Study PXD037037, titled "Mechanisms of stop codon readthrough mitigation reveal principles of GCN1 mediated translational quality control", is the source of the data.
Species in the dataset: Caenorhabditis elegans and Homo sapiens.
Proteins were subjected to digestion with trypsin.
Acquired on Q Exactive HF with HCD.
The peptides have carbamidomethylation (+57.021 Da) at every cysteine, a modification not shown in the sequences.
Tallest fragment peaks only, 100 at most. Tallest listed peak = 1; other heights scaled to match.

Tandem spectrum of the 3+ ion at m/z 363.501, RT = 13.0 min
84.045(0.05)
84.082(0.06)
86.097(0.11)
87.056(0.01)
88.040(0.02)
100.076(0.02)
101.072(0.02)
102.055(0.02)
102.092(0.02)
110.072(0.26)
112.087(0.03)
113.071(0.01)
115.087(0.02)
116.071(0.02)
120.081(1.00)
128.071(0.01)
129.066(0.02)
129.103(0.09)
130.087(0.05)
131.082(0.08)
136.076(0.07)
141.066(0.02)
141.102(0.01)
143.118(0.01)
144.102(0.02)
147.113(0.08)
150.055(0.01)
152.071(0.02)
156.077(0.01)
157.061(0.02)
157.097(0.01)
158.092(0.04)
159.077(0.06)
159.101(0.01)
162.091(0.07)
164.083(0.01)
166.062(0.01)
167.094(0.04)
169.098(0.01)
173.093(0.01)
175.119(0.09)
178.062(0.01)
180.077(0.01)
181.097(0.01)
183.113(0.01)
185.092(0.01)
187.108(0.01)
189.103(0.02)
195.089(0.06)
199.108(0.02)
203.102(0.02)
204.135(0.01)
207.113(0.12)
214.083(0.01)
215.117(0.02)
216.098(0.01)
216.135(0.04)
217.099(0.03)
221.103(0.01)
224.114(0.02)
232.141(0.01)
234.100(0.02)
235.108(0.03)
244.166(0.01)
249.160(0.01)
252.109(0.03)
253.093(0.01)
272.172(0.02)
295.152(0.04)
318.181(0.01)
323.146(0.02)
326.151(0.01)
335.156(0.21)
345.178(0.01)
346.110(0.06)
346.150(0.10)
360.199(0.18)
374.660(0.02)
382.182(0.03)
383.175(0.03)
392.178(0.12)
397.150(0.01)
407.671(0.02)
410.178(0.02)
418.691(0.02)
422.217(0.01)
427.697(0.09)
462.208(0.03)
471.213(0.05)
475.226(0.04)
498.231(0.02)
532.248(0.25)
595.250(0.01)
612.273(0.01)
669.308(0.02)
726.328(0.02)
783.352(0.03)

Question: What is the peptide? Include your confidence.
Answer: FSAGGHGDGAGR (secure, 99%)

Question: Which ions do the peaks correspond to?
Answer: 88.040 imm D; 101.072 int(AG-CO); 110.072 imm H; 112.087 imm R-NH3; 120.081 imm F; 129.066 int(AG); 131.082 int(SA-CO); 141.066 int(SA-H2O); 158.092 y1-NH3; 159.077 int(SA); 167.094 int(GH-CO); 175.119 y1; 195.089 int(GH); 207.113 a2; 215.117 y2-NH3; 216.098 int(SAG); 217.099 b2-H2O; 232.141 y2; 235.108 b2; 252.109 int(GGH); 323.146 int(AGGH); 326.151 y7-H2O 2+; 335.156 y7 2+; 360.199 y4; 383.175 y9-H2O 2+; 392.178 y9 2+; 418.691 y10-H2O 2+; 427.697 y10 2+; 462.208 y11-H2O 2+; 471.213 y11 2+; 475.226 y5; 532.248 y6; 669.308 y7; 726.328 y8; 783.352 y9

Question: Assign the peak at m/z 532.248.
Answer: m/z: 532.248 | Ion: y6 | Description: the last 6 residues (GDGAGR), charge 1+

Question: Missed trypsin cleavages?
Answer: It has none.